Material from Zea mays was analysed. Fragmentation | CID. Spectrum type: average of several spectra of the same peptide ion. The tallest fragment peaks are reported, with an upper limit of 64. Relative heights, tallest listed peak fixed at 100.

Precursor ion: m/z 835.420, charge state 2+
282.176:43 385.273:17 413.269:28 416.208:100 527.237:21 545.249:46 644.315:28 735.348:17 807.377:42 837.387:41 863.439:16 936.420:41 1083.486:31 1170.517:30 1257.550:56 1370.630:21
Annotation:
416.208,y4
1257.550,y11
545.249,y5
282.176,b3-18
807.377,y7
936.420,y8
1083.486,y9
1170.517,y10
644.315,y6
413.269,b4
1370.630,y12
527.237,y5-18
385.273,a4
735.348,y13^2+
863.439,b8
Putative IDs:
1. ISVLSSFEYVEPN[Deamidated]GK (high)
Modifications: deamidation on N13 | Theoretical neutral mass: 1668.8247 Da | Order not shown by the fragments: I1-S2, P12-K15